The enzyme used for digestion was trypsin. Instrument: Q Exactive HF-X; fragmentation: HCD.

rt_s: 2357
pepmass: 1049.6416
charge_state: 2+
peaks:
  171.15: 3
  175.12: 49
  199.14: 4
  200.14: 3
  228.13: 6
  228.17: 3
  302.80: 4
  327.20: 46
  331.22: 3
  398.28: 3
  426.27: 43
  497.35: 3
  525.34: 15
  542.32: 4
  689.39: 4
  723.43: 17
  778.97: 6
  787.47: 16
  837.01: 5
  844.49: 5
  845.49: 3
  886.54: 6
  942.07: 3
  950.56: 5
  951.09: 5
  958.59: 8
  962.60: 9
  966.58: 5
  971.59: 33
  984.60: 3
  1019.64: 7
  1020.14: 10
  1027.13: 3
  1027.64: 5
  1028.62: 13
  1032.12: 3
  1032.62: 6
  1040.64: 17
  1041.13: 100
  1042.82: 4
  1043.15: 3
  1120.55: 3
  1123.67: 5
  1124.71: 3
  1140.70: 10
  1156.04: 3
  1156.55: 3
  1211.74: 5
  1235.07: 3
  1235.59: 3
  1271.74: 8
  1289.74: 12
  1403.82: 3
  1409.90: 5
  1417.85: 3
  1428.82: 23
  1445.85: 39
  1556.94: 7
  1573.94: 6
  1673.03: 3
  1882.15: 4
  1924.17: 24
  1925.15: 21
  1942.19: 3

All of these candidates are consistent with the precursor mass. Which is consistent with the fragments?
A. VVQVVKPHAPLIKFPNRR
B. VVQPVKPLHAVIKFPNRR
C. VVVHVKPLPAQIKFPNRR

A.

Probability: 0.99
Explained peaks: 171.15 a2 | 175.12 y1 | 199.14 b2 | 200.14 int. VQ-CO | 228.13 int. VQ | 228.17 int. VK | 327.20 b3 | 331.22 y2 | 398.28 a4 | 426.27 b4 | 497.35 a5 | 525.34 b5 | 542.32 y4 | 689.39 y5 | 723.43 y12++ | 778.97 y13-NH3++ | 787.47 y13++ | 837.01 y14++ | 886.54 y15++ | 942.07 y16-NH3++ | 950.56 y16++ | 958.59 b9 | 962.60 b17++ | 1040.64 parent-H2O++ | 1041.13 parent-NH3++ | 1123.67 y9-NH3 | 1140.70 y9 | 1211.74 y10 | 1409.90 b13 | 1428.82 y12-NH3 | 1445.85 y12 | 1556.94 b14 | 1573.94 y13 | 1673.03 y14 | 1924.17 b17